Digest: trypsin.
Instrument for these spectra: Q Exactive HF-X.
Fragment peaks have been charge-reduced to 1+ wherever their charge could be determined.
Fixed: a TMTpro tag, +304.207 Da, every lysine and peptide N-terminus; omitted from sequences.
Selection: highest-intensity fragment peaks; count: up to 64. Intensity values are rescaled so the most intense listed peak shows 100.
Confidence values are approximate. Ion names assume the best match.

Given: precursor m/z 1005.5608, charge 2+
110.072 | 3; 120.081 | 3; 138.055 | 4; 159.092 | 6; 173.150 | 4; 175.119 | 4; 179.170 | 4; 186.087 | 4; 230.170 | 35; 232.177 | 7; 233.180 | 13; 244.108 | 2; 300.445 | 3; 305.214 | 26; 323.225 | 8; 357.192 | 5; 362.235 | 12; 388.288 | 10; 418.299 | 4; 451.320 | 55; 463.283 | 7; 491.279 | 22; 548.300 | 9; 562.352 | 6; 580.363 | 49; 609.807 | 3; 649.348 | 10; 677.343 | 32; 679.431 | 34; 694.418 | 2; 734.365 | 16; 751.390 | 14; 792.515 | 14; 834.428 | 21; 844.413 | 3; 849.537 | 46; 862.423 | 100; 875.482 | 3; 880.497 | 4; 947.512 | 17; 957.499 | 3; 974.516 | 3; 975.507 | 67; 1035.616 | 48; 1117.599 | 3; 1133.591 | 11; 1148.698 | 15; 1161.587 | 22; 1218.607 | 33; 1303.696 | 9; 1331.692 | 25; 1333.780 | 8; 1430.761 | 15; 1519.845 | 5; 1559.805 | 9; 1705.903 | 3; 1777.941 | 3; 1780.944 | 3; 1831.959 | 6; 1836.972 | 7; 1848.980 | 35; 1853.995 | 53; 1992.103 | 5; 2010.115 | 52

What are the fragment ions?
{"451.320": "y(1) +K", "580.363": "y(2) +E", "679.431": "y(3) +V", "792.515": "y(4) +L", "849.537": "y(5) +G", "1035.616": "y(6) +W", "1148.698": "y(7) +I", "1333.780": "y(9) +GQ", "1519.845": "y(11) +GE", "362.235": "b(1) +G", "491.279": "b(2) +E", "548.300": "b(3) +G", "677.343": "b(4) +E", "734.365": "b(5) +G", "862.423": "b(6) +Q", "975.507": "b(7) +I", "1161.587": "b(8) +W", "1218.607": "b(9) +G", "1331.692": "b(10) +L", "1430.761": "b(11) +V", "1559.805": "b(12) +E", "562.352": "y(2)-H2O", "844.413": "b(6)-H2O", "957.499": "b(7)-H2O", "463.283": "a(2)", "649.348": "a(4)", "834.428": "a(6)", "947.512": "a(7)", "1133.591": "a(8)", "1303.696": "a(10)", "2010.115": "precursor", "186.087": "int(GQ)", "244.108": "int(WG)", "357.192": "int(IWG)", "159.092": "immonium W", "305.214": "intact tag"}

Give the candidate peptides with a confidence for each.
GEGEGQIWGLVEK, very strong

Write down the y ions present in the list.
y1, y2, y3, y4, y5, y6, y7, y9 and y11.

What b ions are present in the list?
b1, b2, b3, b4, b5, b6, b7, b8, b9, b10, b11 and b12.

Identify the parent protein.
Nestin (NES, P48681), residues 495 to 507.